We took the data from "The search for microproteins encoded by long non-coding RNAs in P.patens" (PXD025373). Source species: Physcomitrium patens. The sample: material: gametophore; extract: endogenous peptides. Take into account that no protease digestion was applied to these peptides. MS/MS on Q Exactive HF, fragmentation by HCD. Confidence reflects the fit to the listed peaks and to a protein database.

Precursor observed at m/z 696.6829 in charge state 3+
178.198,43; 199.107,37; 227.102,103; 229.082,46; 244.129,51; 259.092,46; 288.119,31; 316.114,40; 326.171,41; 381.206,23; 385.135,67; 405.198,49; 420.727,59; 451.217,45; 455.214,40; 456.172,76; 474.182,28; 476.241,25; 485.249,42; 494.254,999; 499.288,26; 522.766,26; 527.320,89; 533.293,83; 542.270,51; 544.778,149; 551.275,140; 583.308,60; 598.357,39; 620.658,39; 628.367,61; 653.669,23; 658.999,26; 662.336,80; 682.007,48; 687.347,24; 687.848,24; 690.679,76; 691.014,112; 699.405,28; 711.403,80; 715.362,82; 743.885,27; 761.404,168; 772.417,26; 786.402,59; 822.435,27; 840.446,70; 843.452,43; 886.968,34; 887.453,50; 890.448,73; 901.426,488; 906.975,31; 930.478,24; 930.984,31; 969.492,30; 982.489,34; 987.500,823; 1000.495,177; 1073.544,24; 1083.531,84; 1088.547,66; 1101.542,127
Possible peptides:
#1 (ac)-ADSSAKIADVTPEVEKKEE: 0.99
Precursor mass error: -0.1 ppm; Share of listed intensity explained: 87%; Protein's organism: Physcomitrium patens
Peaks accounted for: int TP at 199.107; int PE at 227.102; b2 at 229.082; y2-H2O at 259.092; a3 at 288.119; b3 at 316.114; int PEV at 326.171; y6^2+ at 381.206; b4-H2O at 385.135; y3 at 405.198; b9^2+ at 451.217; int PEVE at 455.214; b5-H2O at 456.172; b5 at 474.182; y8-H2O^2+ at 485.249; y8^2+ at 494.254; y4 at 533.293; b11-H2O^2+ at 542.270; y9^2+ at 544.778; b11^2+ at 551.275; int PEVEK at 583.308; y17^3+ at 620.658; y18^3+ at 658.999; y5 at 662.336; y12^2+ at 687.347; y12^2+ isotope at 687.848; p-H2O^3+ at 690.679; p-NH3^3+ at 691.014; int PEVEKK at 711.403; b7 at 715.362; y13^2+ at 743.885; y6 at 761.404; b8 at 786.402; y15^2+ at 843.452; y16^2+ at 886.968; y7 at 890.448; b9 at 901.426; y17^2+ at 930.478; y17^2+ isotope at 930.984; y8-H2O at 969.492; b10-H2O at 982.489; y8 at 987.500; b10 at 1000.495; a11 at 1073.544; b11-H2O at 1083.531; y9 at 1088.547; b11 at 1101.542